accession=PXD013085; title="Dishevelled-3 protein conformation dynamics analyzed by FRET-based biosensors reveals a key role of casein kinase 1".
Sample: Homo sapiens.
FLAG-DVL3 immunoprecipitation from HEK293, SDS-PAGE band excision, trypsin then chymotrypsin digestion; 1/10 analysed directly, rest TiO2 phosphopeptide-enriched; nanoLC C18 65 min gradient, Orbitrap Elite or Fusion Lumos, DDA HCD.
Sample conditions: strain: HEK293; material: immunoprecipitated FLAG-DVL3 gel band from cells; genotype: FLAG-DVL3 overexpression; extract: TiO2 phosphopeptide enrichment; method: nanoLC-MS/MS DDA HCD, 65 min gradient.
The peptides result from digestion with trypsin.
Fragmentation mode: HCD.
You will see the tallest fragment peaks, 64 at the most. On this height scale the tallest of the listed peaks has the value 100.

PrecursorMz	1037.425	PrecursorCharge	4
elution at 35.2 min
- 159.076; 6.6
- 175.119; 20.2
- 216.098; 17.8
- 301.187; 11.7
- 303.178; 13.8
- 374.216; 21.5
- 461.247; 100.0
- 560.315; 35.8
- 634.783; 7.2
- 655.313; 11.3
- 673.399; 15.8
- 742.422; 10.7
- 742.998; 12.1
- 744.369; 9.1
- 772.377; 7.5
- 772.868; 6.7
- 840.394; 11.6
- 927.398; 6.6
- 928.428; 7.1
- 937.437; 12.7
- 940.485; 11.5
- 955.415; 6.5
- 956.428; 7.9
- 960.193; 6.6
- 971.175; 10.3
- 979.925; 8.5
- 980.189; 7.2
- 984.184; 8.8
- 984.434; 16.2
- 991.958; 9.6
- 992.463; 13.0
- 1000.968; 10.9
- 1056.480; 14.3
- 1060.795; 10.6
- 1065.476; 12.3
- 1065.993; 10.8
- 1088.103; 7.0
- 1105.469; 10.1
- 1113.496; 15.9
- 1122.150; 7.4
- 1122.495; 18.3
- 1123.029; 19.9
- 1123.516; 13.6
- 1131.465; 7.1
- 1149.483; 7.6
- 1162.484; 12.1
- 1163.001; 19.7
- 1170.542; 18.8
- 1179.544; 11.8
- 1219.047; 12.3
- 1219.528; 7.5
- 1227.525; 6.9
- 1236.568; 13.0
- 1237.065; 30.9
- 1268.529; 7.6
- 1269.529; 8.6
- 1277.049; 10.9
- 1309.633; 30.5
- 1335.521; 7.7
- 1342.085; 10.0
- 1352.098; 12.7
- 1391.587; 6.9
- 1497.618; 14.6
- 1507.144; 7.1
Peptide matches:
1. TGGIGDSRPPSFHPHAGGGS[Phospho]QENLDNDTET[Phospho]DS[Phospho]LVSAQR, 0.50
2. TGGIGDSRPPSFHPHAGGGS[Phospho]QENLDNDT[Phospho]ETDS[Phospho]LVSAQR, 0.35
3. anything else, 0.15
These differ only in where the modification sits.
From protein: Segment polarity protein dishevelled homolog DVL-3 (DVL3, Q92997) | Protein positions: 106-143 | Protein's organism: Homo sapiens | Measured neutral mass: 4145.671 Da
Matched peaks for the leading candidate: 175.119 [y1 +R] | 303.178 [y2 +Q] | 374.216 [y3 +A] | 461.247 [y4 +S] | 560.315 [y5 +V] | 673.399 [y6 +L] | 840.394 [y7 +S[Phospho]] | 955.415 [y8 +D] | 159.076 [b2 +TG] | 216.098 [b3 +G] | 744.369 [b8] | 1309.633 [b13] | 655.313 [b13 2+] | 772.377 [b15 2+ +PH] | 1105.469 [b22 2+] | 1162.484 [b23 2+ +N] | 1219.047 [b24 2+ +L] | 742.422 [y7-H3PO4] | 1268.529 [y11-H3PO4] | 634.783 [y11-H3PO4 2+] | 1497.618 [y13-H3PO4] | 991.958 [b21-H3PO4 2+] | 1056.480 [b22-H3PO4 2+] | 1113.496 [b23-H3PO4 2+] | 1342.085 [b27-H3PO4 2+] | 992.463 [b21-H3PO4 2+ iso1] | 1269.529 [y11-H3PO4 iso1]